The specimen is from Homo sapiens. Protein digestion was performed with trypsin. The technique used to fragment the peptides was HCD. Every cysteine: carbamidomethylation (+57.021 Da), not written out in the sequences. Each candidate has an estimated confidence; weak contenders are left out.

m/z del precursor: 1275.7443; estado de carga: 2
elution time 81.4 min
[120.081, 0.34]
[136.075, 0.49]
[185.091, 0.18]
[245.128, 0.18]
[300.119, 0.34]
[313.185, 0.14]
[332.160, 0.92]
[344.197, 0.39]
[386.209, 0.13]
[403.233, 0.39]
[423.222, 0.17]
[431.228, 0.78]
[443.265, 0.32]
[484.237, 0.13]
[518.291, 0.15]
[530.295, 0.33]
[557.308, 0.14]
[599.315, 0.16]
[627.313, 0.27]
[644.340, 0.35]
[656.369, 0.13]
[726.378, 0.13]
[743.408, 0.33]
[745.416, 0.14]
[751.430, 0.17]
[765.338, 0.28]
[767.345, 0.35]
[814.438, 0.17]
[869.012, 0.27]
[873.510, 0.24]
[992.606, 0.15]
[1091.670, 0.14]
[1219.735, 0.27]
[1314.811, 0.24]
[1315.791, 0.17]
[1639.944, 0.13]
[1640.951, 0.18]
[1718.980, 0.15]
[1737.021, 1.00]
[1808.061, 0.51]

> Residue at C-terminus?
Lysine, i.e. K.

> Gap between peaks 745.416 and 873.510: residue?
Taking the difference yields 128.094, in agreement with lysine (K), residue mass 128.095.

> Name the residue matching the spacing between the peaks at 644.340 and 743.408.
Taking the difference yields 99.068, in agreement with valine (V), residue mass 99.068.

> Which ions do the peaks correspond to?
  1737.021 y16
  332.160 b3
  431.228 b4
  1808.061 y17
  344.197 int(PFV)
  403.233 a4
  644.340 b6
  120.081 immonium F
  743.408 b7
  530.295 b5
  443.265 y4-H2O
  869.012 y16²⁺
  627.313 b6-NH3
  873.510 y8
  1314.811 y12
  245.128 int(PF)
  1640.951 y15+i
  185.091 b2
  423.222 int(PPLD)
  814.438 b8
  518.291 y5
  745.416 y7
  313.185 int(VVN)
  557.308 int(PFVVN)
  1639.944 y15
  726.378 b7-NH3

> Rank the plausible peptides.
SPFVVNVAPPLDLSKIKVQGLNSK
How sure: secure, 99%

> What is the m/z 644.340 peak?
That's b6 at m/z 644.340, in other words the first 6 residues (SPFVVN), charge 1+.

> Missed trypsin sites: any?
2; cleavage was missed after K15 and K17.

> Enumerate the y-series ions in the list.
y5, y7, y8, y12, y15, y16 and y17.

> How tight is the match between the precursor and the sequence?
The calculated m/z equals 1275.7363; accordingly, the error equals +6.2 ppm.